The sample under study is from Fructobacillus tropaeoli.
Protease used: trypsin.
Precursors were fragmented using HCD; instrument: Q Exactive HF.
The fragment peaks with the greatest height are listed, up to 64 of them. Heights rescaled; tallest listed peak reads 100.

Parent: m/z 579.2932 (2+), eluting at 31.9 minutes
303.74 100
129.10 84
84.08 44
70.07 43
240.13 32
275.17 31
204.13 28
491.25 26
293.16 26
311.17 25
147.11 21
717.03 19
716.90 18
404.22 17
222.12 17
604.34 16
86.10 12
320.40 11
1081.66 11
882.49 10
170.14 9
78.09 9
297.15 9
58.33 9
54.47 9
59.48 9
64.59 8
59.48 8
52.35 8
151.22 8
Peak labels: 147.11 [y1+ +K]; 204.13 [y2+ +G]; 275.17 [y3+ +A]; 404.22 [y4+ +E]; 491.25 [y5+ +S]; 604.34 [y6+ +L]; 240.13 [b2+ +[-17.0265]-QK]; 311.17 [b3+ +A]; 129.10 [y1-H2O+]; 222.12 [b2-H2O+]; 293.16 [b3-H2O+]; 84.08 [K-NH3 immonium]; 86.10 [L/I immonium]
Potential peptides: {"[-17.0265]-QKANELSEAGK": "high, 99%"}
Modifications: cyclisation to pyroglutamate on the N-terminus | Chemical formula: C48H80N14O19 | Error: -0.5 ppm | Share of listed intensity explained: 56% | Protein match: Late embryogenesis abundant protein (FTRO_0012200, A0A3F3GWU1) | Location: 65-75 | Protein's organism: Fructobacillus tropaeoli | Measured neutral mass: 1156.572 Da | Order taken from the database: Q1-K2, N4-E5